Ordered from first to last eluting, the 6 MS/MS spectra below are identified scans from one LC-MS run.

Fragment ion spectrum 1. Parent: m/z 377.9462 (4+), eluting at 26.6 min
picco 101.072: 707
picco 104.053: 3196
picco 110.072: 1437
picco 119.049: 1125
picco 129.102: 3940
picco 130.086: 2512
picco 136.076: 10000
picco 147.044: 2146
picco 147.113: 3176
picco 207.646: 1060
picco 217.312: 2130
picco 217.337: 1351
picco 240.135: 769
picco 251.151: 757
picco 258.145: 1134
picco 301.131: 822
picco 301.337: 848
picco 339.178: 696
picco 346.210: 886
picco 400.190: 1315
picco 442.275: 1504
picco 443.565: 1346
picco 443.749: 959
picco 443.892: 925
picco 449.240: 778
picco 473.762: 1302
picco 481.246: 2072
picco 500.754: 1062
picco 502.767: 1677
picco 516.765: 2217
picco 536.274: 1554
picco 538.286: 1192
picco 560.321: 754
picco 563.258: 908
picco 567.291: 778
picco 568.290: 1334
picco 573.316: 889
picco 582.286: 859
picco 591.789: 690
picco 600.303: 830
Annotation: 147.113 y1 +K; 346.210 y3 +AQ; 473.762 y8²⁺; 449.240 y11³⁺ +QRD; 563.258 b4; 481.246 b7²⁺ +IRE; 516.765 b8²⁺ +A; 582.286 b9²⁺ +M; 129.102 y1-H2O; 130.086 y1-NH3; 258.145 y2-NH3; 101.072 immonium Q; 104.053 immonium M; 136.076 immonium Y
First choice: YQRDIREAMAQK
Confidence: 99%
PTMs: none
Calculated mass: 1507.7565 Da
Bonds covered: 6 of 11
Species: Mus musculus
Precursor neutral mass: 1507.756 Da

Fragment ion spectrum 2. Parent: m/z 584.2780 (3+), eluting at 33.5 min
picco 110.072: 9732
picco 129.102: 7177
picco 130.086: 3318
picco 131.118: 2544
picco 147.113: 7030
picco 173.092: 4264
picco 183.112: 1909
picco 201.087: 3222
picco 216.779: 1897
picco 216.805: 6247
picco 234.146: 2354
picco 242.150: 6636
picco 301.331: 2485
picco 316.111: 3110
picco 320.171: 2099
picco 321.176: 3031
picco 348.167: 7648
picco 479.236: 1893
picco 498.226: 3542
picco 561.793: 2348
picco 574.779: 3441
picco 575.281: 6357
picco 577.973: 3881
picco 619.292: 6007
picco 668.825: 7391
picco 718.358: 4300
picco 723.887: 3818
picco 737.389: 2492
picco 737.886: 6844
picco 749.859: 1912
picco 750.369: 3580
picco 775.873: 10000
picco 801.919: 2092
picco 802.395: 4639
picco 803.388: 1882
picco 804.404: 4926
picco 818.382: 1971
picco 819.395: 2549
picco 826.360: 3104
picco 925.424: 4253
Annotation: 498.226 y8²⁺; 619.292 y10²⁺ +LE; 668.825 y11²⁺ +V; 718.358 y12²⁺ +V; 775.873 y13²⁺ +D; 201.087 b2 +AE; 316.111 b3 +D; 173.092 a2; 110.072 immonium H
First choice: AEDVVLEHRSYCSSR
Confidence: 90%
PTMs: none
Calculated mass: 1749.8104 Da
Bonds covered: 5 of 14
Species: Mus musculus
Precursor neutral mass: 1749.812 Da

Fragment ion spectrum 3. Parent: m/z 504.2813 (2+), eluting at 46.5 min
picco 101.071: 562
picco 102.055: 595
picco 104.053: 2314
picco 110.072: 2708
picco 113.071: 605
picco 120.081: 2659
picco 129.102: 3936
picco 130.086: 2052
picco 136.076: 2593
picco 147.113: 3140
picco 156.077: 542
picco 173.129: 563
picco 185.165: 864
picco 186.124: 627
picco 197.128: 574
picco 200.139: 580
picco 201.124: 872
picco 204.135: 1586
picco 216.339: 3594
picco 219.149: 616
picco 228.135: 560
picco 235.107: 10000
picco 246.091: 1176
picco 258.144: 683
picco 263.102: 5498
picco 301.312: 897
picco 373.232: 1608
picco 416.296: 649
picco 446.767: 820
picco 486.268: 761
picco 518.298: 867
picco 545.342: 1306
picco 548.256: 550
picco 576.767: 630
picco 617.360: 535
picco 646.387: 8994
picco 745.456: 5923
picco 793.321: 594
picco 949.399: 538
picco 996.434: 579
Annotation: 147.113 y1 +K; 416.296 y3 +RL; 545.342 y4 +E; 646.387 y5 +T; 745.456 y6 +V; 373.232 y6²⁺; 446.767 y7²⁺ +F; 263.102 b2 +DF; 129.102 y1-H2O; 130.086 y1-NH3; 235.107 a2; 173.129 int(VT-CO); 201.124 int(VT); 486.268 int(VTER); 102.055 immonium E; 120.081 immonium F
First choice: DFVTERLK
Confidence: 99%
PTMs: none
Calculated mass: 1006.5447 Da
Bonds covered: 6 of 7
Species: Mus musculus
Precursor neutral mass: 1006.548 Da

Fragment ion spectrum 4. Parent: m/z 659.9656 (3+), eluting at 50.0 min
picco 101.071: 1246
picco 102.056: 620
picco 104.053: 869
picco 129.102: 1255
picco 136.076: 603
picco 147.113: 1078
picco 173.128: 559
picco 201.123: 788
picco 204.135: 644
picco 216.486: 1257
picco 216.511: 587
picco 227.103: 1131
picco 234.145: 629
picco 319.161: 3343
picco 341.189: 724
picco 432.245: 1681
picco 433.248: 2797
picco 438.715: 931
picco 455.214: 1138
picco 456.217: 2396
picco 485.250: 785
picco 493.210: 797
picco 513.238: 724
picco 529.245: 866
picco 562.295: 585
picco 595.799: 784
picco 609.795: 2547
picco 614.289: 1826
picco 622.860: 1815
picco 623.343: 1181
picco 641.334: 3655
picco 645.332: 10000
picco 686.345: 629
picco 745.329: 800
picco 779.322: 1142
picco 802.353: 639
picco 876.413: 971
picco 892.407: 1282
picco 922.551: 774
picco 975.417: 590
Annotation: 147.113 y1 +K; 234.145 y2 +S; 686.345 y6; 779.322 y13²⁺; 975.417 b7; 129.102 y1-H2O; 102.056 immonium E; 104.053 immonium M; 136.076 immonium Y
First choice: YRTFYEDEMGSHLDSK
Confidence: 90%
PTMs: none
Calculated mass: 1976.8574 Da
Bonds covered: 5 of 15
Species: Mus musculus
Precursor neutral mass: 1976.875 Da

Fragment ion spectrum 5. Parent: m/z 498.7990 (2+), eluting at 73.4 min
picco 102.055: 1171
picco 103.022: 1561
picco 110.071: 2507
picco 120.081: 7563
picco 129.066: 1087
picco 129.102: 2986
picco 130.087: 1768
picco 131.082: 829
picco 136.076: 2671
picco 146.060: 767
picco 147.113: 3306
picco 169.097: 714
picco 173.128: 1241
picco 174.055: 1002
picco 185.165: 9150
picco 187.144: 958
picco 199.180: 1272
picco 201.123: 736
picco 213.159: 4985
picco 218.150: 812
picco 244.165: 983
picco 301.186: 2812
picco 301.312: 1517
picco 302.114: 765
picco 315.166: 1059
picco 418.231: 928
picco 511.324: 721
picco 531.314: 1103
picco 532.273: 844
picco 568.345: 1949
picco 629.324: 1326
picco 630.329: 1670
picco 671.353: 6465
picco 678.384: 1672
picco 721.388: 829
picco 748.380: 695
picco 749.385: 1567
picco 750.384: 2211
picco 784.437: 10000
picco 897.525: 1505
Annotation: 147.113 y1 +K; 244.165 y2 +P; 301.186 y3 +G; 511.324 y5 +PI; 568.345 y6 +G; 671.353 y7 +C; 784.437 y8 +L; 897.525 y9 +L; 213.159 b2 +VL; 129.102 y1-H2O; 130.087 y1-NH3; 185.165 a2
First choice: VLLCGPIGPK
Confidence: 99%
PTMs: none
Calculated mass: 995.5838 Da
Bonds covered: 8 of 9
Species: Mus musculus
Precursor neutral mass: 995.583 Da

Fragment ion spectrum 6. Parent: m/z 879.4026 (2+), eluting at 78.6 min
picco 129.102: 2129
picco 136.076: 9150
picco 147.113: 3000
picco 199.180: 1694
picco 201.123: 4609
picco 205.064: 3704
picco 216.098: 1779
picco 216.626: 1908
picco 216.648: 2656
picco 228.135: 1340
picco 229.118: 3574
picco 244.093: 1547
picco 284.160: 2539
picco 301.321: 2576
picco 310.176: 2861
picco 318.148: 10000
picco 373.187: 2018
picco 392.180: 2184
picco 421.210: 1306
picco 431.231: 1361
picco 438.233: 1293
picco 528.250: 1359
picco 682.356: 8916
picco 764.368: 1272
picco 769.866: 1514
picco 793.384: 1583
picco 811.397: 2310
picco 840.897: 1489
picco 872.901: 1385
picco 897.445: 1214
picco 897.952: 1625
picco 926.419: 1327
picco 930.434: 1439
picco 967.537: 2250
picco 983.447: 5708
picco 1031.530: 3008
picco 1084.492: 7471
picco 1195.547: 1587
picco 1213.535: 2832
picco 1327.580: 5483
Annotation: 147.113 y1 +K; 310.176 y2 +Y; 438.233 y3 +Q; 682.356 y5 +PF; 811.397 y6 +E; 926.419 y7 +D; 983.447 y8 +G; 1084.492 y9 +T; 1213.535 y10 +E; 1327.580 y11 +N; 205.064 b2 +TC; 318.148 b3 +L; 431.231 b4 +L; 129.102 y1-H2O; 421.210 y3-NH3; 793.384 y6-H2O; 528.250 b5-NH3; 216.098 int(NE-CO); 228.135 int(LN); 244.093 int(NE); 373.187 int(PFQ); 136.076 immonium Y
First choice: TCLLNETGDEPFQYK
Confidence: 99%
PTMs: none
Calculated mass: 1756.7978 Da
Bonds covered: 12 of 14
Precursor neutral mass: 1756.791 Da

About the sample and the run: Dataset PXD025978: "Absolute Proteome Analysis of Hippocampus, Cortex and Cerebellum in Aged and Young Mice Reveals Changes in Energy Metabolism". The sample originates from Mus musculus. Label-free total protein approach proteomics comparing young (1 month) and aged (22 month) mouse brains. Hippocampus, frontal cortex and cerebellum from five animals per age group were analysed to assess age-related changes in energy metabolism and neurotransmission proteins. Experimental condition: strain: C57BL/10J; extract: SDS lysate, MED FASP LysC and trypsin digest. Protease for the digest: trypsin. Instrument: Q Exactive HF, HCD.